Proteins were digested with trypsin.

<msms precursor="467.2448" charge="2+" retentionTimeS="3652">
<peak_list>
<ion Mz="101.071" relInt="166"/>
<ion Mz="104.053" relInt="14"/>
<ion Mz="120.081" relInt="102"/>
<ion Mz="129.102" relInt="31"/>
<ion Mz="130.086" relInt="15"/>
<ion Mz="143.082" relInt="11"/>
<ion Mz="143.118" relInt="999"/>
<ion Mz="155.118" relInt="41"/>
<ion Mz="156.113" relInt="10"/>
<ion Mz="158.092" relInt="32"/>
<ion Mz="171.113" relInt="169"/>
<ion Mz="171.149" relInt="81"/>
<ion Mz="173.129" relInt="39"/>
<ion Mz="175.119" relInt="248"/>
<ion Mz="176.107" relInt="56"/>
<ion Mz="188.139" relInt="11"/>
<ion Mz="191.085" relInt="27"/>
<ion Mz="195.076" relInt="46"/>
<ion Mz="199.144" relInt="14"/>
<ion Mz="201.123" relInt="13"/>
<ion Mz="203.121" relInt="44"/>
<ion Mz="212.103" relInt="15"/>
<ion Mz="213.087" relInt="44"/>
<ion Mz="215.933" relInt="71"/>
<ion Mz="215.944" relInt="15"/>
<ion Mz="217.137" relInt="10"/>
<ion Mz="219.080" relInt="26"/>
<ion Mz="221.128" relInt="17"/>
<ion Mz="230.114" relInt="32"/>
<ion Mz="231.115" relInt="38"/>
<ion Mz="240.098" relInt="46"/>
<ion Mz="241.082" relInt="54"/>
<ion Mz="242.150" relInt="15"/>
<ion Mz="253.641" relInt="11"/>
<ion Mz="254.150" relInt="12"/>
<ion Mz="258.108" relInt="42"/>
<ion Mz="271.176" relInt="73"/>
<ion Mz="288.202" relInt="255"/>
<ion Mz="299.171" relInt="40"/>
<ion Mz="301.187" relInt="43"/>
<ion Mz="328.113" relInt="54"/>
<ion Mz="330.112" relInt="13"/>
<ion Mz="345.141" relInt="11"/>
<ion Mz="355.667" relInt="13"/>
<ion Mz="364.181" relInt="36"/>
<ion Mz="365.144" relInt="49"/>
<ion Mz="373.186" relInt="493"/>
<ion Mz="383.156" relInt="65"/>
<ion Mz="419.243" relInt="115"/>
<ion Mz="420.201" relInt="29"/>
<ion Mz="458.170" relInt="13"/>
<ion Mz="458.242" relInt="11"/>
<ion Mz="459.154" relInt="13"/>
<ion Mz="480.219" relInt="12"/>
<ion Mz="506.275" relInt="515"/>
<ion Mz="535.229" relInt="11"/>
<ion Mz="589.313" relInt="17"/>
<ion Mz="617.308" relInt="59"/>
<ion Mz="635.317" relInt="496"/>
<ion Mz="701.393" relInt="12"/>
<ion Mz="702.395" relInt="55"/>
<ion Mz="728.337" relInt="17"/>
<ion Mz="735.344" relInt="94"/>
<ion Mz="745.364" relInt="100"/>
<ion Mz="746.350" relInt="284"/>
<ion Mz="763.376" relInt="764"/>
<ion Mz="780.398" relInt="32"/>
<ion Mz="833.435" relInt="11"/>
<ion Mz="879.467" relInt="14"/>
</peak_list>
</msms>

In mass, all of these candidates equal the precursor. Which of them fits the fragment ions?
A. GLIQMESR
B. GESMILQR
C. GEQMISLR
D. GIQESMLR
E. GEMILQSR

Choice D (GIQESMLR). Count the b and y ions that match: 3 for A, 1 for B, 2 for C, 9 for D and 1 for E.

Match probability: 0.99
Peak assignments:
ion	m/z
imm. Q	101.071
imm. M	104.053
a2	143.118
y1-NH3	158.092
b2	171.113
y1	175.119
int SM-CO	191.085
int SM	219.080
int QE-CO	230.114
int QE-H2O	240.098
int IQ	242.150
y4^2	253.641
int QE	258.108
a3	271.176
y2	288.202
b3	299.171
int QES	345.141
y6-H2O^2	373.186
y3	419.243
parent-H2O^2	458.242
y4	506.275
y5-H2O	617.308
y5	635.317
y6-H2O	745.364
y6-NH3	746.350
y6	763.376